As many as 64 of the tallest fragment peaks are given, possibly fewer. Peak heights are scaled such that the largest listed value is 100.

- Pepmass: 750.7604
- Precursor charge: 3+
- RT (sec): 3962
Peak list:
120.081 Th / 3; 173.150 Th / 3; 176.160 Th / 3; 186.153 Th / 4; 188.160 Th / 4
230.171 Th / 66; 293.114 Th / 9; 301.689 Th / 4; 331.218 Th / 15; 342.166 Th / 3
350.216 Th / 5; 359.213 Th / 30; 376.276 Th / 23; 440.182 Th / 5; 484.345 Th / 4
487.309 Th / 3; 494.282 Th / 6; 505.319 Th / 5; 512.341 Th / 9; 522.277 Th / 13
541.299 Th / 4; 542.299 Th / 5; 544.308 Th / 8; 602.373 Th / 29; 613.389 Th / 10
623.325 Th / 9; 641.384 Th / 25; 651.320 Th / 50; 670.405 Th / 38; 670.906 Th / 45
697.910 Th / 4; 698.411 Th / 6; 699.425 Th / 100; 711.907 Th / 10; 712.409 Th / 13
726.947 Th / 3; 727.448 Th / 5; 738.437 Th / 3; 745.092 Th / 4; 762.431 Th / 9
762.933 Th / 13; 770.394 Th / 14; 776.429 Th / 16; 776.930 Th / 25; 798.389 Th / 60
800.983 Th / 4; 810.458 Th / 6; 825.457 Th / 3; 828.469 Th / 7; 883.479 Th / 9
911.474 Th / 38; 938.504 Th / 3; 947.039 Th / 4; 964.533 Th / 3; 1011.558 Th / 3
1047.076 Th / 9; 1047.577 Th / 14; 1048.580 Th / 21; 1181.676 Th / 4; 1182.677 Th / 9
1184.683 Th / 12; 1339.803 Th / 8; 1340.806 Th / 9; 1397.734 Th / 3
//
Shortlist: {"(+229.16)-EYEFIPGK(+229.16)EPPEK(+229.16)": 0.99}
Molecular formula: C97[13C]12H167N18[15N]3O29 | Explained intensity: 81% | Bonds covered: 10 of 12 | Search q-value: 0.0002 | Protein match: LD39232p2 (Dmel\CG43346, M9NEW0) | Residues: 138-150 | Species: Drosophila melanogaster | Residues the ladder does not order: P6-K8
Matched peaks: 376.276 y1+, 505.319 y2+, 602.373 y3+, 301.689 y3++, 699.425 y4+, 350.216 y4++, 828.469 y5+, 1339.803 y8+, 670.405 y8++, 726.947 y9++, 359.213 b1+, 522.277 b2+, 651.320 b3+, 798.389 b4+, 911.474 b5+, 711.907 b8++, 776.429 b9++, 487.309 y2-H2O+, 810.458 y5-H2O+, 331.218 a1+, 494.282 a2+, 623.325 a3+, 770.394 a4+, 883.479 a5+, 745.092 precursor-NH3+++, 293.114 internal YE, 440.182 internal YEF, 512.341 internal PGK(+229.16), 641.384 internal PGK(+229.16)E, 738.437 internal PGK(+229.16)EP, 120.081 imm. F, 230.171 cleaved tag, 670.906 y8++ isotope, 712.409 b8++ isotope, 727.448 y9++ isotope, 776.930 b9++ isotope, 1340.806 y8+ isotope

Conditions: Material from Drosophila melanogaster was analysed. Sample details: run type: fraction series; strain: w1118; material: thorax (skeletal muscle), male; mixed conditions: age 1 week and 8 weeks; fraction: 13. The peptides come from proteins digested with trypsin. Setup: Orbitrap Fusion, HCD.